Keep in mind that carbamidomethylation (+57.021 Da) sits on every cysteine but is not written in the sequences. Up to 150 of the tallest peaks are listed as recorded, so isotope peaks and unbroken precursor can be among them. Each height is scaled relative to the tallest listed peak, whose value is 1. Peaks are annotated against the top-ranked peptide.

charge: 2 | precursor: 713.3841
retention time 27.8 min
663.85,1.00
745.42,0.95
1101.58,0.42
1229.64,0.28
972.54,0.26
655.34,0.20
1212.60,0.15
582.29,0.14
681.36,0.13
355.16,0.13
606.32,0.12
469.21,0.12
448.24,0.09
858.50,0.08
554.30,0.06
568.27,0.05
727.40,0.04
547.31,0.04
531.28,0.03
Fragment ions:
448.24  y4
547.31  y5
745.42  y7
858.50  y8
972.54  y9
1101.58  y10
1229.64  y11
663.85  y12++
568.27  b5
681.36  b6
727.40  y7-H2O
1212.60  y11-NH3
606.32  y11-H2O++
655.34  y12-NH3++
355.16  int. PQE
469.21  int. PQEN
582.29  int. PQENI
Leading candidate: VPQENIPTVTAEK
ID confidence: 99%
Formula: C62H104N16O22
Theoretical neutral mass: 1424.7511 Da
Precursor error: +1.8 ppm
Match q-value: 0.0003
Observed mass: 1424.754 Da
Order not fixed by the main ion series: P7-T8, T10-K13

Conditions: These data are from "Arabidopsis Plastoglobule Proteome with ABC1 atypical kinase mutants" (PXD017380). The sample material stems from Arabidopsis thaliana. Sample conditions: strain: Col-0; time: 2.5 weeks growth; medium: soil, 16 hour photoperiod. The peptides result from digestion with trypsin. Instrument | Q Exactive.